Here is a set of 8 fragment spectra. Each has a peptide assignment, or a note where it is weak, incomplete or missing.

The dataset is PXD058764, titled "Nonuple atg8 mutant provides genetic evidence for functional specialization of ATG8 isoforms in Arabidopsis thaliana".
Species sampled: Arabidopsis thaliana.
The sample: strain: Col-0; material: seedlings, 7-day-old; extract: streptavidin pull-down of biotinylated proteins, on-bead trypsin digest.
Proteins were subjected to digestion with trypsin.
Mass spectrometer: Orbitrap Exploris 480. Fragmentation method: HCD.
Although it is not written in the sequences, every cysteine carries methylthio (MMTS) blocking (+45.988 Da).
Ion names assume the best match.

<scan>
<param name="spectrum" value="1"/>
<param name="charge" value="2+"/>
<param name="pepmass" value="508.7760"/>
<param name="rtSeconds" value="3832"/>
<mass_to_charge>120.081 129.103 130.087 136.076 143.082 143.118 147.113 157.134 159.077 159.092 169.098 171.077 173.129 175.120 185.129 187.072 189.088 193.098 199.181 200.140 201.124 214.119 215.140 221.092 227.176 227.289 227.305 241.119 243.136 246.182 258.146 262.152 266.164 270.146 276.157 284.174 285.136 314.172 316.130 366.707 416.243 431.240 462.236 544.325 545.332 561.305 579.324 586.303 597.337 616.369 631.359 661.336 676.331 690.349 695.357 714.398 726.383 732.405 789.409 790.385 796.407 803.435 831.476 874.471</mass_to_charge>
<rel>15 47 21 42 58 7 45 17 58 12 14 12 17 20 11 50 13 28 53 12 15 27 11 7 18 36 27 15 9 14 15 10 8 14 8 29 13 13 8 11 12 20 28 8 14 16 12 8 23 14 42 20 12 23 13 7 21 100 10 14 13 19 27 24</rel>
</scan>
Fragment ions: y1 +K at 147.113, y2 +E at 276.157, y3 +W at 462.236, y4 +V at 561.305, y5 +E at 690.349, y6 +L at 803.435, y7 +A at 874.471, b2 +AA at 143.082, b3 +A at 214.119, y1-H2O at 129.103, y1-NH3 at 130.087, y2-H2O at 258.146, ALE internal at 314.172, imm W at 159.092
Top hit: AAALEVWEK
Estimated confidence: almost certain, 99%

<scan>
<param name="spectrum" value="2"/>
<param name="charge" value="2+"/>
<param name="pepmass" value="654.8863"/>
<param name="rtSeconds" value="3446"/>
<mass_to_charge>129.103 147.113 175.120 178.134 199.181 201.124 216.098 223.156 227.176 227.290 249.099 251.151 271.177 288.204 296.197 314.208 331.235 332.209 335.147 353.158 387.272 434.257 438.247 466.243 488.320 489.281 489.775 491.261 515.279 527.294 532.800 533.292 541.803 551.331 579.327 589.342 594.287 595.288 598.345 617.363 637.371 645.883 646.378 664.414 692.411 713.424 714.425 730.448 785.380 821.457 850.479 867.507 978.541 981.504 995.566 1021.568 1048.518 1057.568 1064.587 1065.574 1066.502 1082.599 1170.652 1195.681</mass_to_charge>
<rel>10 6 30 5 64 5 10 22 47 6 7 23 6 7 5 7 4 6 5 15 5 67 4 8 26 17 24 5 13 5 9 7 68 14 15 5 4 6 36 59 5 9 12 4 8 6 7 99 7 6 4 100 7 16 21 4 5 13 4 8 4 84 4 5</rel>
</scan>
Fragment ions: y1 +R at 175.120, y2 +I at 288.204, y3 +V at 387.272, y4 +T at 488.320, y5 +E at 617.363, y6 +L at 730.448, y7 +H at 867.507, y7++ at 434.257, y8 +Q at 995.566, y9 +S at 1082.599, y9++ at 541.803, y10 +L at 1195.681, y10++ at 598.345, b2 +LL at 227.176, b3 +S at 314.208, b5 +QH at 579.327, b6 +L at 692.411, b7 +E at 821.457, b9 +TV at 1021.568, y2-NH3 at 271.177, y6-NH3 at 713.424, y7-NH3 at 850.479, y8-NH3 at 978.541, y8-H2O++ at 489.281, y8-NH3++ at 489.775, y9-H2O at 1064.587, y9-NH3 at 1065.574, y9-H2O++ at 532.800, y9-NH3++ at 533.292, y10-H2O++ at 589.342, b3-H2O at 296.197, a2 at 199.181, a5 at 551.331, a6 at 664.414, precursor-H2O++ at 645.883, precursor-NH3++ at 646.378, LS internal at 201.124, SQ internal at 216.098, HL-CO internal at 223.156, HL internal at 251.151, SQH-H2O internal at 335.147, SQH internal at 353.158, LSQH internal at 466.243
Top hit: LLSQHLETVIR
Estimated confidence: almost certain, 99%

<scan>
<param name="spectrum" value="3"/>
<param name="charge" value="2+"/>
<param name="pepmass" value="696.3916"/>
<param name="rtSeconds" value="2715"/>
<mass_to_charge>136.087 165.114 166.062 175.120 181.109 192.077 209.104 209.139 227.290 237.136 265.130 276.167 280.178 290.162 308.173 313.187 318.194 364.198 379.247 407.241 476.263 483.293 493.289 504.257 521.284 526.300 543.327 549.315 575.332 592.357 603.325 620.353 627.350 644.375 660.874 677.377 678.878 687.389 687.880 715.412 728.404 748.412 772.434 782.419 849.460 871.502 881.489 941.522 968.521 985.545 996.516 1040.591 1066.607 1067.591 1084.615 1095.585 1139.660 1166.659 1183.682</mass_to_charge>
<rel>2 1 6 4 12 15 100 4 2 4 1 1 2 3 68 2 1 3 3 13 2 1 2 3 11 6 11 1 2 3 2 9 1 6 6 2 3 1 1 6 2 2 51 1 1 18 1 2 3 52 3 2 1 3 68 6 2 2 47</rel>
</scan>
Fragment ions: y1 +R at 175.120, y2 +T at 276.167, y5 +PGL at 543.327, y6 +T at 644.375, y7 +A at 715.412, y8 +G at 772.434, y9 +V at 871.502, y10 +N at 985.545, y11 +V at 1084.615, y12 +V at 1183.682, y13++ +H at 660.874, b2 +AH at 209.104, b3 +V at 308.173, b4 +V at 407.241, b5 +N at 521.284, b6 +V at 620.353, b7 +G at 677.377, b8 +A at 748.412, b9 +T at 849.460, y5-NH3 at 526.300, y6-NH3 at 627.350, y10-NH3 at 968.521, y11-H2O at 1066.607, y11-NH3 at 1067.591, y12-NH3 at 1166.659, b3-H2O at 290.162, b5-NH3 at 504.257, b6-NH3 at 603.325, a2 at 181.109, a3 at 280.178, a4 at 379.247, a5 at 493.289, a6 at 592.357, precursor-H2O++ at 687.389, precursor-NH3++ at 687.880, HV-CO internal at 209.139, HV internal at 237.136, VVN internal at 313.187
Top hit: AHVVNVGATPGLTR
Estimated confidence: almost certain, 99%

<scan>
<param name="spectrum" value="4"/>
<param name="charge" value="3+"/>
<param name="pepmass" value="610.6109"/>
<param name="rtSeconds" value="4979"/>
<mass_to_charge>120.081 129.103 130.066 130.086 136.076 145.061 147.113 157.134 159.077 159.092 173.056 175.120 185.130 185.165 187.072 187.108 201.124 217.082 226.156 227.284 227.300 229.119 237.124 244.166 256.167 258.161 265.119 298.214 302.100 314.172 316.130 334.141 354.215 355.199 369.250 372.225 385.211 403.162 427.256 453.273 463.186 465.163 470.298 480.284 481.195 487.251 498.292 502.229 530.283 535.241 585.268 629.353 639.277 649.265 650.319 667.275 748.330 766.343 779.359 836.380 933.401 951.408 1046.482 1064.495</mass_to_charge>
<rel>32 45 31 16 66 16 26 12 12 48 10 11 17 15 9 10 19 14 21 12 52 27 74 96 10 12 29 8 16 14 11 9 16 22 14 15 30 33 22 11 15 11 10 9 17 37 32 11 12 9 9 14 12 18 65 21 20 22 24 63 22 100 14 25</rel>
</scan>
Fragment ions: y1 +K at 147.113, y2 +P at 244.166, y3 +Q at 372.225, y4 +D at 487.251, y5 +Y at 650.319, y6 +E at 779.359, y7 +G at 836.380, y8 +D at 951.408, y9 +I at 1064.495, b2 +TY at 265.119, b4 +SE at 481.195, b5 +W at 667.275, b6 +V at 766.343, y1-H2O at 129.103, y1-NH3 at 130.086, y2-H2O at 226.156, y3-H2O at 354.215, y3-NH3 at 355.199, y8-H2O at 933.401, y9-H2O at 1046.482, b3-H2O at 334.141, b4-H2O at 463.186, b5-H2O at 649.265, b6-H2O at 748.330, a2 at 237.124, a5 at 639.277, DG-CO internal at 145.061, GE-CO internal at 159.077, DG internal at 173.056, GE internal at 187.072, ID-CO internal at 201.124, SE internal at 217.082, ID internal at 229.119, DGE internal at 302.100, EW internal at 316.130, VIDG internal at 385.211, SEW internal at 403.162, DGEY internal at 465.163, SEWV internal at 502.229, imm Y at 136.076, imm W at 159.092
Top hit: TYSEWVIDGEYDQPK
Estimated confidence: almost certain, 99%

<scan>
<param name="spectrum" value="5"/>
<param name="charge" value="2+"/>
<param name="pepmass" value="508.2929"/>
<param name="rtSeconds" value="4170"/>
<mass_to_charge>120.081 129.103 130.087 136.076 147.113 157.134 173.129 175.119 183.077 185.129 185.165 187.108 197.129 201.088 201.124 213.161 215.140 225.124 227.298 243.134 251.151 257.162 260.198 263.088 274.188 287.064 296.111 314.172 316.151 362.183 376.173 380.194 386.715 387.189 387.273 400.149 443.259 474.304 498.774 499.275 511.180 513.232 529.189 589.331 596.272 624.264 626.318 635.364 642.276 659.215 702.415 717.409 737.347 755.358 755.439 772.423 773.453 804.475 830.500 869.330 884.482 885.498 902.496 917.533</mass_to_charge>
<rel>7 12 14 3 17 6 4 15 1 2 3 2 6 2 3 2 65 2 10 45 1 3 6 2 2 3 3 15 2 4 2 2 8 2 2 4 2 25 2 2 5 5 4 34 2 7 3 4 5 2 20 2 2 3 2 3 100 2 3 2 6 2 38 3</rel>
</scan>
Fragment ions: y1 +R at 175.119, y2 +V at 274.188, y3 +L at 387.273, y4 +S at 474.304, y5 +D at 589.331, y6 +I at 702.415, y7 +A at 773.453, y8 +E at 902.496, b2 +IE at 243.134, b3 +A at 314.172, y2-NH3 at 257.162, y7-H2O at 755.439, y8-H2O at 884.482, b2-H2O at 225.124, a2 at 215.140, AI-CO internal at 157.134, SL-CO internal at 173.129, EA-H2O internal at 183.077, AI internal at 185.129, LV-CO internal at 185.165, EA internal at 201.088, SL internal at 201.124, LV internal at 213.161, IDS internal at 316.151, AIDS internal at 387.189
Top hit: IEAIDSLVR
Estimated confidence: almost certain, 99%

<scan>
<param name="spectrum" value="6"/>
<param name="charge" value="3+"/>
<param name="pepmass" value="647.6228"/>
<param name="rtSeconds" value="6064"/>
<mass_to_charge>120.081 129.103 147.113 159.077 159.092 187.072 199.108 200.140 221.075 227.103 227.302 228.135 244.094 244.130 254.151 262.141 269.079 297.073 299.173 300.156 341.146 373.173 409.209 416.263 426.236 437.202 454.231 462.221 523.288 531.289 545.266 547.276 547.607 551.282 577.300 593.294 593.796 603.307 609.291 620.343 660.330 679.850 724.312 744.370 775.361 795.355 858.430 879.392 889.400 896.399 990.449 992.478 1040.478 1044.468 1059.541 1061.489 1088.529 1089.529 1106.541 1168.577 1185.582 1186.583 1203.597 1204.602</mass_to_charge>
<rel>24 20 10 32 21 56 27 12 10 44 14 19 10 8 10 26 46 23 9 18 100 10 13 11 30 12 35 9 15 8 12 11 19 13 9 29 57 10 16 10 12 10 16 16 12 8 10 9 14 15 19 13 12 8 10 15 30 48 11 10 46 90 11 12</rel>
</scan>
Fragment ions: y3 +LQR at 416.263, y4 +D at 531.289, y5 +E at 660.330, y6 +D at 775.361, y7 +N at 889.400, y8 +T at 990.449, y9 +A at 1061.489, b2 +CF at 297.073, y9-NH3 at 1044.468, a2 at 269.079, imm F at 120.081, imm W at 159.092
Top hit: CFVGGLAWATNDEDLQR
Estimated confidence: almost certain, 99%

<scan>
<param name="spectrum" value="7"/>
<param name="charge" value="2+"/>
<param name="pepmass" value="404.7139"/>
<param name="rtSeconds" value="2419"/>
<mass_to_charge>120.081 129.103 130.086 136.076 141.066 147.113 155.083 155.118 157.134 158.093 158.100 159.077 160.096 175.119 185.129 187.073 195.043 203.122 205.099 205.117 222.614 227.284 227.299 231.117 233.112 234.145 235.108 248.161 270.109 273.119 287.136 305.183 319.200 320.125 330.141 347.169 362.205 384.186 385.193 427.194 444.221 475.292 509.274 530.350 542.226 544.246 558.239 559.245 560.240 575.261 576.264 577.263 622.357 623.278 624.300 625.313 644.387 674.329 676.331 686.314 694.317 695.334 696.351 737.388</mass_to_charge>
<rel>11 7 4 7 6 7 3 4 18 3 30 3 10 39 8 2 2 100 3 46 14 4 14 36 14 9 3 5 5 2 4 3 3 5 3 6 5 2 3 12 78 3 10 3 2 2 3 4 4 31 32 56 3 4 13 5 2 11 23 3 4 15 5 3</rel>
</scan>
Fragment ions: y1 +K at 147.113, y2 +S at 234.145, y3 +A at 305.183, y4 +G at 362.205, y5 +F at 509.274, y6 +D at 624.300, y7 +A at 695.334, b2 +LA at 185.129, y1-H2O at 129.103, y1-NH3 at 130.086, a2 at 157.134, imm F at 120.081
Top hit: LADFGASK
Estimated confidence: highly likely, 90%

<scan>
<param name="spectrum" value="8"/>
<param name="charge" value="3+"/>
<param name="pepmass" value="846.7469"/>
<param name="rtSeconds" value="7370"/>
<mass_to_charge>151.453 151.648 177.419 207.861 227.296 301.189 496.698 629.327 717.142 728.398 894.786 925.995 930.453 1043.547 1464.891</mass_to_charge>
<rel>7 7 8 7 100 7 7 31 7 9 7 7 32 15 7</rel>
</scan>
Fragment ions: y5 at 629.327, y6 +V at 728.398, y8 +SD at 930.453, y9 +L at 1043.547
Top hit: EFDSYLGPGSSLEILSDVPLEDR
Estimated confidence: about even, 60%